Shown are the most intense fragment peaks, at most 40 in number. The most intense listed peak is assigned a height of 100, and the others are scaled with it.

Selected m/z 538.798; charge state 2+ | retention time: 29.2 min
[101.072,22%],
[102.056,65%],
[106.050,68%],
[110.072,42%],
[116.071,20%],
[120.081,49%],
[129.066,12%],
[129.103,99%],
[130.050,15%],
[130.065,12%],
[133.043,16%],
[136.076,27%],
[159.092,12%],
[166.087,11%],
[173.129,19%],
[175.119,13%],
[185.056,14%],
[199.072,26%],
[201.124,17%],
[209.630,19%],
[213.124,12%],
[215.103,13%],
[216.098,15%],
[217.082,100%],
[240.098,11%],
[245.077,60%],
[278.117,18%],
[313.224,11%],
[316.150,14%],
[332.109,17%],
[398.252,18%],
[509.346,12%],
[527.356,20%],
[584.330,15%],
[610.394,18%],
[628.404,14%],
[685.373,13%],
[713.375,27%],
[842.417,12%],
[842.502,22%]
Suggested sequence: KLATITVDES
Estimated probability: 99%
Chemical formula: C46H81N11O18
Theoretical neutral mass: 1075.5761 Da
Intensity explained: 36%
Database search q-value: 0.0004
Neutral mass: 1075.581 Da
Marked peaks: 102.056 = immonium E; 106.050 = y1; 217.082 = y2-H2O; 313.224 = b3; 316.150 = internal-TVD; 332.109 = y3-H2O; 509.346 = b5-H2O; 527.356 = b5; 610.394 = b6-H2O; 628.404 = b6; 842.502 = b8

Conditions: The sample comes from Macrostomum lignano. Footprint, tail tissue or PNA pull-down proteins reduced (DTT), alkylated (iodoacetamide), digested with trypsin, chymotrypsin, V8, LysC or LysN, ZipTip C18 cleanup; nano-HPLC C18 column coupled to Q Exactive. Conditions of this sample: strain: DV1; material: tail tissue; extract: deglycosylated. The digesting enzyme was Lys-N. Mass spectrometer: Q Exactive. Fragmentation method: HCD.